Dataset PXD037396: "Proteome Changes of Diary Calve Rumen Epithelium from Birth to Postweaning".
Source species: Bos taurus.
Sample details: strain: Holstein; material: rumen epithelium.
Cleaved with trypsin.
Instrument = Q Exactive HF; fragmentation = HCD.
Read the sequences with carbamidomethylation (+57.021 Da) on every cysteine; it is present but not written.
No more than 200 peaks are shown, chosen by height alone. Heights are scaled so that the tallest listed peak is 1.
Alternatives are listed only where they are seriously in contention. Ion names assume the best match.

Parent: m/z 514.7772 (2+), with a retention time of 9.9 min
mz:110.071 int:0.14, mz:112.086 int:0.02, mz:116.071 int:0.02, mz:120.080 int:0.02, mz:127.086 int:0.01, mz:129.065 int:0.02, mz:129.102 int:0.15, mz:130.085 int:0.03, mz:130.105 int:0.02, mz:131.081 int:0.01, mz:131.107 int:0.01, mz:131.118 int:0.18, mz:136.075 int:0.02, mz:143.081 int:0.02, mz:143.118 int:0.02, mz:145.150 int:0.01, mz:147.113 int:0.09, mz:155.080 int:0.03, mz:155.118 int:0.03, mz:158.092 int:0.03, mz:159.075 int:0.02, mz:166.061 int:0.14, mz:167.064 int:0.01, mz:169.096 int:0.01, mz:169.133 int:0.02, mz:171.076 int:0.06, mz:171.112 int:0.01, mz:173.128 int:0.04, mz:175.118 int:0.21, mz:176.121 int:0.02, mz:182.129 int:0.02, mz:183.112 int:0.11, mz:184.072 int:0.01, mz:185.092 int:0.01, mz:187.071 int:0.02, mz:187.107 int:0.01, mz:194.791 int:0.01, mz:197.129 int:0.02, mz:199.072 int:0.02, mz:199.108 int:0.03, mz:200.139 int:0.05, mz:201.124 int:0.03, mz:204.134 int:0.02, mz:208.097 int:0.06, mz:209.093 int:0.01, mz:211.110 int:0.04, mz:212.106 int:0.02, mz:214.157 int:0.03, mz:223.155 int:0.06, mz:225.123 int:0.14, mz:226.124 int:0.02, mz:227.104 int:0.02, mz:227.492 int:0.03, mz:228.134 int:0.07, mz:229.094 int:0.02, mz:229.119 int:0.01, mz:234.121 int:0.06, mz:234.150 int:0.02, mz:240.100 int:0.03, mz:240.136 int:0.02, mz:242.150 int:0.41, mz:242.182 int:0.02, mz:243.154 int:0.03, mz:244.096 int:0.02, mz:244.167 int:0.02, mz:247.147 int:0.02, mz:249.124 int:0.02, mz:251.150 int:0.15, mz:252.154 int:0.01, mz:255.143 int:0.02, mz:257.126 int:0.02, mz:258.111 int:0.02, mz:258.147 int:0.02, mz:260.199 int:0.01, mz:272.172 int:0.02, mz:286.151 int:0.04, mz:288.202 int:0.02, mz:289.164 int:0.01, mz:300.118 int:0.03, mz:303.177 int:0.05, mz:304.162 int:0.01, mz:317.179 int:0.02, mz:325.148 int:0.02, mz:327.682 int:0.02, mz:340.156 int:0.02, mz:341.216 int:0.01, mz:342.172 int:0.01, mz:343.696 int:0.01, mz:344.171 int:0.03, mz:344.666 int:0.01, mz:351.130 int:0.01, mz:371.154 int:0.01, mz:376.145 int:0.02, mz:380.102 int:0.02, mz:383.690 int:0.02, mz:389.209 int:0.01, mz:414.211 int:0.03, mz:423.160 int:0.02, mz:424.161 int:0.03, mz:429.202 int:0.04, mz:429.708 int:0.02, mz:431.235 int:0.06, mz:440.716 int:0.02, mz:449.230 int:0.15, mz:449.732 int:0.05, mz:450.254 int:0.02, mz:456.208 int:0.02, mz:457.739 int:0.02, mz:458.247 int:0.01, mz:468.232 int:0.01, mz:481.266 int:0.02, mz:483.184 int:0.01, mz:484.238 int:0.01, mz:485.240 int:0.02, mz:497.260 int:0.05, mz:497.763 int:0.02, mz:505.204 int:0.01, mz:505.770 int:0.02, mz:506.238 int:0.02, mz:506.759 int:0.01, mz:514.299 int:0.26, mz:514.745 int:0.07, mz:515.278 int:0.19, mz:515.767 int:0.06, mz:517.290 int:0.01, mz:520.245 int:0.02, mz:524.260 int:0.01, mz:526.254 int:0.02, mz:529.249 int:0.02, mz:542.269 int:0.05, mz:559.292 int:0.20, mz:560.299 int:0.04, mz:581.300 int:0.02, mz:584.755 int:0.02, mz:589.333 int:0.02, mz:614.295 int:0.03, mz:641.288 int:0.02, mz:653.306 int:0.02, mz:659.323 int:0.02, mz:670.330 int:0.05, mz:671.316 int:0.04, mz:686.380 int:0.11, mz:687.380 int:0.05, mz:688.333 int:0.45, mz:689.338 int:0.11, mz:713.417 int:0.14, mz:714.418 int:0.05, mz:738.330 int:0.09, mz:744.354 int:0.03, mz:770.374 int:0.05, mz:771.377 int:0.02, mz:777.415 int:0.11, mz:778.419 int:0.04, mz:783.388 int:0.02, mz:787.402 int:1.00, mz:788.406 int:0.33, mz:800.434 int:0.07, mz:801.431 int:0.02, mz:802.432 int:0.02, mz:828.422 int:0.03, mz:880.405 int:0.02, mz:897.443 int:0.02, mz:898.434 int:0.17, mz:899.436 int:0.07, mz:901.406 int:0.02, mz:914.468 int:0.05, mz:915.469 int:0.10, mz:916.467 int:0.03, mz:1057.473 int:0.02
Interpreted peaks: 175.118 y1, 303.177 y2, 431.235 y3, 559.292 y4, 688.333 y5, 787.402 y6, 915.469 y7, 242.150 b2, 341.216 b3, 158.092 y1-17, 286.151 y2-17, 414.211 y3-17, 542.269 y4-17, 670.330 y5-18, 671.316 y5-17, 770.374 y6-17, 897.443 y7-18, 898.434 y7-17, 449.230 y7-18^2, 225.123 b2-17, 214.157 a2, 505.770 p-18^2, 200.139 QV-28 internal, 201.124 VE-28 internal, 228.134 QV internal, 229.119 VE internal, 112.086 imm. R-17, 176.121 y1+i, 243.154 b2+i, 449.732 y7-18^2+i, 560.299 y4+i, 689.338 y5+i, 771.377 y6-17+i, 788.406 y6+i, 899.436 y7-17+i, 916.467 y7+i
Leading candidate: LQVEQQQR
Reliability: firm, 99%
Runners-up: none
Chemical formula: C42H73N15O15
Calculated monoisotopic mass: 1027.5411 Da
Taxon: Bos taurus
Measured neutral mass: 1027.540 Da